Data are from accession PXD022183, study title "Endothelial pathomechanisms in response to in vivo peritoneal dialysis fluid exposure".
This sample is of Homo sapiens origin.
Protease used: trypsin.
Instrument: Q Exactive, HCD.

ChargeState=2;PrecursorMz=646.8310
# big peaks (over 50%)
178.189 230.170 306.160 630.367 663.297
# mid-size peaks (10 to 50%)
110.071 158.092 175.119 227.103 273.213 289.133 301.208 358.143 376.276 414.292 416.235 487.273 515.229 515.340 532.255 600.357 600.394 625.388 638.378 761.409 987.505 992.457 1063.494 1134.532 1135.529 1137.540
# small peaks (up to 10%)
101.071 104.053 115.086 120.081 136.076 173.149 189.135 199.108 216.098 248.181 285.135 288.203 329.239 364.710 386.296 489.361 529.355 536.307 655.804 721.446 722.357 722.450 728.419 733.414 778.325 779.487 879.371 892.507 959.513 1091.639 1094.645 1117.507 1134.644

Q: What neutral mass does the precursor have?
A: Mass (neutral) 1291.647 Da, computed as (m/z − 1.00728) × 2.

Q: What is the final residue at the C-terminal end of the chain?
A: R, arginine.

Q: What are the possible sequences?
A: [TMT6plex]-ALTDMPQ[Deamidated]MR
ID confidence: 0.98

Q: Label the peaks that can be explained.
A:
m/z 104.05: imm. M
m/z 158.09: y(1)-NH3
m/z 175.12: y(1)
m/z 199.11: internal-PQ[Deamidated]-CO
m/z 227.10: internal-PQ[Deamidated]
m/z 230.17: whole tag
m/z 273.21: a(1)
m/z 289.13: y(2)-NH3
m/z 301.21: b(1)
m/z 306.16: y(2)
m/z 358.14: internal-MPQ[Deamidated]
m/z 386.30: a(2)
m/z 414.29: b(2)
m/z 515.23: y(4)-NH3
m/z 515.34: b(3)
m/z 532.26: y(4)
m/z 630.37: b(4)
m/z 663.30: y(5)
m/z 733.41: a(5)
m/z 761.41: b(5)
m/z 778.33: y(6)
m/z 879.37: y(7)
m/z 959.51: a(7)
m/z 987.51: b(7)
m/z 992.46: y(8)